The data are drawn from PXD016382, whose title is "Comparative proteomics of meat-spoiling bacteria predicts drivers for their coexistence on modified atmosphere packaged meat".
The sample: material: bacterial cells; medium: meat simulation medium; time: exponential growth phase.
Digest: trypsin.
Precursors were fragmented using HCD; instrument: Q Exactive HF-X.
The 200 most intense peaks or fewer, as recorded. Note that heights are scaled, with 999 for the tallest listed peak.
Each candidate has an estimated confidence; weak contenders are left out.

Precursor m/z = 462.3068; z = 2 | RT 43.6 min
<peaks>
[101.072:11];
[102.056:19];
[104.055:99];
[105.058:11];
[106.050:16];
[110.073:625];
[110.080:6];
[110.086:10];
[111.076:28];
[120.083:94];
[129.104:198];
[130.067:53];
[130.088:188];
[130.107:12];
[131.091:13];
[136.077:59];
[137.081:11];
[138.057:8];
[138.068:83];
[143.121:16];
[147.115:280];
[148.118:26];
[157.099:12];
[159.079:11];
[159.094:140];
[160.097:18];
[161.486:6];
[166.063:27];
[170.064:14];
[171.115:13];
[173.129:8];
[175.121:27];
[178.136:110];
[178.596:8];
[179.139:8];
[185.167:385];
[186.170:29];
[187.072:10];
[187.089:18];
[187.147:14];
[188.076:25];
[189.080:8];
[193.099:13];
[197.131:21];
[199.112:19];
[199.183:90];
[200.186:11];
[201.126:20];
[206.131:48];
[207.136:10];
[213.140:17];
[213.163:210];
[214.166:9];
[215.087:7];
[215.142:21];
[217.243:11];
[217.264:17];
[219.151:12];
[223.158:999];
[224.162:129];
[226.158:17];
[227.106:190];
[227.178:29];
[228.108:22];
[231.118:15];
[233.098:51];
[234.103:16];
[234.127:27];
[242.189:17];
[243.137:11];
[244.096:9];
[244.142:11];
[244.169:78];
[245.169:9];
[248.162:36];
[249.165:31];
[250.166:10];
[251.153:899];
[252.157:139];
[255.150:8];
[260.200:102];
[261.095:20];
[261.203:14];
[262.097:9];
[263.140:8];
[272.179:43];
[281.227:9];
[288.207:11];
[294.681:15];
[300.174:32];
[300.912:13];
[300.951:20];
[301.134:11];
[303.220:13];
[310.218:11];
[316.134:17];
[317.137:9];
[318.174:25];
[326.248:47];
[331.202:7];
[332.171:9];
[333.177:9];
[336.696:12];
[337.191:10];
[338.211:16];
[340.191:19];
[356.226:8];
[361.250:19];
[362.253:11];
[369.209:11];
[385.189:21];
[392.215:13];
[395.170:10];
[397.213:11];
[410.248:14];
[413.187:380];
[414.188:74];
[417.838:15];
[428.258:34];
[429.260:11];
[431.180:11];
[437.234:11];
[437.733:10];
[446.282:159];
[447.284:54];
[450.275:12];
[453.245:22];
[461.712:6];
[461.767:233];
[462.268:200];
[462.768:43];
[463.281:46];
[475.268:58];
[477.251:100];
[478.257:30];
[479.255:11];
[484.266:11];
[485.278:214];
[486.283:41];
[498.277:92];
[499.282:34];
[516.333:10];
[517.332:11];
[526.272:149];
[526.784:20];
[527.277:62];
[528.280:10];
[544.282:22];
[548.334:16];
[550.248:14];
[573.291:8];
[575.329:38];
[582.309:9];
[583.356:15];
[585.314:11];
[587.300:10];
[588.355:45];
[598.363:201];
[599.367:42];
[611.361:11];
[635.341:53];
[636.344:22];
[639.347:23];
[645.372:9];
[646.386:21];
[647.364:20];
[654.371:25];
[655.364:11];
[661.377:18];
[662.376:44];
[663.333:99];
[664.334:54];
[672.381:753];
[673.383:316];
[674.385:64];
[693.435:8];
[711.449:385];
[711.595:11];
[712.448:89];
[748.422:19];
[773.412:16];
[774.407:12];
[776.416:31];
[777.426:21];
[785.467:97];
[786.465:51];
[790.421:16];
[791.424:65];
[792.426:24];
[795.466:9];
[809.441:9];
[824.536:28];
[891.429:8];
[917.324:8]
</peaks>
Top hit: VIILGPSPK
Certainty: 0.99
Alternatives: none in contention
Mods: none; Theoretical neutral mass: 922.5852 Da; Mass error: +15.0 ppm; Matched intensity: 22%; Measured neutral mass: 922.599 Da; Order not fixed by the main ion series: none
Peak labels: 129.10 = y1-H2O, 130.09 = y1-NH3, 130.11 = y1-H2O+i, 131.09 = y1-NH3+i, 147.12 = y1, 148.12 = y1+i, 185.17 = a2, 186.17 = a2+i, 213.16 = b2, 214.17 = b2+i, 226.16 = y2-H2O, 244.17 = y2, 326.25 = b3, 331.20 = y3, 356.23 = y7^2, 410.25 = y4-H2O, 428.26 = y4, 429.26 = y4+i, 485.28 = y5, 486.28 = y5+i, 598.36 = y6, 599.37 = y6+i, 693.44 = y7-H2O, 711.45 = y7, 712.45 = y7+i, 824.54 = y8